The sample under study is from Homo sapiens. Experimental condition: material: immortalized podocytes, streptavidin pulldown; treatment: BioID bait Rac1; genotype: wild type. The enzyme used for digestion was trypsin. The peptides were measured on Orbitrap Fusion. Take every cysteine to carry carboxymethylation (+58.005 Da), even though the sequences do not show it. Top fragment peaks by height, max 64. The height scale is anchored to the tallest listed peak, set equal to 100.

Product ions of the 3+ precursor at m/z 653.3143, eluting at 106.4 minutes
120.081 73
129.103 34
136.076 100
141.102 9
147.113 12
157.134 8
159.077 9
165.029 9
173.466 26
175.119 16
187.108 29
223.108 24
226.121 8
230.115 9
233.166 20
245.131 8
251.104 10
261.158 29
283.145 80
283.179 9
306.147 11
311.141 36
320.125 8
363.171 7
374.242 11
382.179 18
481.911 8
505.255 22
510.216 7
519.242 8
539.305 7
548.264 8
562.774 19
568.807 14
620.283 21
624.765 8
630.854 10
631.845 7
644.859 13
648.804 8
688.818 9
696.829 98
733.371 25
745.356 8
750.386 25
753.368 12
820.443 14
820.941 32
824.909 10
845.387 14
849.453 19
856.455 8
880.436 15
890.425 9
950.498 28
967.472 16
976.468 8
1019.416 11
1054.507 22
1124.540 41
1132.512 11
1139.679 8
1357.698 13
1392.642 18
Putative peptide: FYAALPGQQHCYFLNK, 99%
Molecular formula: C92H128N22O24S; Theoretical neutral mass: 1956.9193 Da; Error: +0.9 ppm; Intensity explained: 44%; Precursor neutral mass: 1956.921 Da; Order not fixed by the main ion series: F1-Y2, P6-H10, C11-F13
Peak labels: 120.081 [Imm-F], 129.103 [y(1)-H2O], 136.076 [Imm-Y], 147.113 [y(1)], 261.158 [y(2)], 283.145 [a(2)], 306.147 [internal YAA], 311.141 [b(2)], 374.242 [y(3)], 382.179 [b(3)], 548.264 [internal PGQQH], 696.829 [y(11)++], 753.368 [y(12)++], 845.387 [y(6)], 1392.642 [y(11)]